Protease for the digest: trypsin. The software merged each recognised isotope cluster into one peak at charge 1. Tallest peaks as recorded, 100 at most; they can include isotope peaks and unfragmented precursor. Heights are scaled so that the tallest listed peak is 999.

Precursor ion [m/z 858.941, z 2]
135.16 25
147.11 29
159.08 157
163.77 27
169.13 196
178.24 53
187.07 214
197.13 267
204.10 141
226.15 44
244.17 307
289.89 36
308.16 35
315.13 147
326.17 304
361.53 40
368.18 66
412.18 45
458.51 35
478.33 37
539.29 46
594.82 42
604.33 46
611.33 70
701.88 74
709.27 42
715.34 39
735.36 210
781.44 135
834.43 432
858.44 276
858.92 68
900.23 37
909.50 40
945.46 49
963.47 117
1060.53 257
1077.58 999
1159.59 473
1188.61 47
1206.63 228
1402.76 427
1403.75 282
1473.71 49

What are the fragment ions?
147.11 is y1+, 244.17 is y2+, 611.33 is y5+, 781.44 is y7+, 909.50 is y8+, 1077.58 is y10+, 539.29 is y10++, 1206.63 is y11+, 1402.76 is y13+, 701.88 is y13++, 187.07 is b2+, 315.13 is b3+, 412.18 is b4+, 1473.71 is b14+, 226.15 is y2-H2O+, 1188.61 is y11-H2O+, 594.82 is y11-H2O++, 159.08 is a2+, 169.13 is int PV-CO, 197.13 is int PV, 308.16 is int PVE-H2O, 326.17 is int PVE, 1403.75 is y13+ isotope

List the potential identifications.
DAQPVEPAQGLHMVPK
Chance of being right: 99%

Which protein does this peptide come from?
ATP-binding cassette sub-family G member 1 (LOC113497134, A0A7E5VW23, Trichoplusia ni), residues 36 to 51.

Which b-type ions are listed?
b2, b3, b4 and b14.

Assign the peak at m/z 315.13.
m/z 315.13, ion b3+, the first 3 residues (DAQ), charge 1+.